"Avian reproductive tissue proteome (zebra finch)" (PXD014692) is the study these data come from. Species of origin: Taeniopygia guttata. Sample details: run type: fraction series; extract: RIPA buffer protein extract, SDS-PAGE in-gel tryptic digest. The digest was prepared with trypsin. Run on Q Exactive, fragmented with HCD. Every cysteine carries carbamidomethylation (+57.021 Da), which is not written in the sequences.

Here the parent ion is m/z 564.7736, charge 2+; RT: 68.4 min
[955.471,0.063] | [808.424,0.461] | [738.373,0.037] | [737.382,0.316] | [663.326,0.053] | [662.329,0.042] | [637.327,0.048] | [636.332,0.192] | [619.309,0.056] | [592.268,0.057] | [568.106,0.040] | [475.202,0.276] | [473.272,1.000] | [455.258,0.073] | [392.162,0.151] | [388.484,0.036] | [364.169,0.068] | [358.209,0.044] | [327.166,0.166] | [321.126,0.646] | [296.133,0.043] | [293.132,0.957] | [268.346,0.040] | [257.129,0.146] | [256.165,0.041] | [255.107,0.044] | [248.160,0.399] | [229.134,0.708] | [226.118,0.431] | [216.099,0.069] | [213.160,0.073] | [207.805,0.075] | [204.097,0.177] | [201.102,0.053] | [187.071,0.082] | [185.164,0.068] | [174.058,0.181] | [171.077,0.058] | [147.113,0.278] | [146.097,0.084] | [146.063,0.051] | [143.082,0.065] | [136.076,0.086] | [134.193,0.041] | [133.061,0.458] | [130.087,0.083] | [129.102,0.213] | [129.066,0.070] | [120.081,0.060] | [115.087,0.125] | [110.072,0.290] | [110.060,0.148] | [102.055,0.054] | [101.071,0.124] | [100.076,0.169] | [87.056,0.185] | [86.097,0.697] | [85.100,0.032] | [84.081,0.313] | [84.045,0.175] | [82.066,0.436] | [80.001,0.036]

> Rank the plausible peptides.
- (+26.02)-M(+15.99)FATYPQTK - probable

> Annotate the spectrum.
84.045: immonium Q-NH3
84.081: immonium K-NH3
101.071: immonium Q
120.081: immonium F
129.102: y(1)-H2O
130.087: y(1)-NH3
136.076: immonium Y
146.063: a(1)
147.113: y(1)
174.058: b(1)
226.118: int PQ
248.160: y(2)
257.129: b(2)-CH4SO
293.132: a(2)
321.126: b(2)
327.166: int PQT
358.209: y(3)-H2O
364.169: a(3)
392.162: b(3)
455.258: y(4)-H2O
473.272: y(4)
475.202: b(4)-H2O
619.309: y(5)-NH3
636.332: y(5)
737.382: y(6)
808.424: y(7)

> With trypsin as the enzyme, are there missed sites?
None.

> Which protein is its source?
Putative hemoglobin alpha (B5G3P8), residues 33 to 41 (shared; other genes: 1).

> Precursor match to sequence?
From the calculated m/z, 564.7733, an error of +0.5 ppm follows.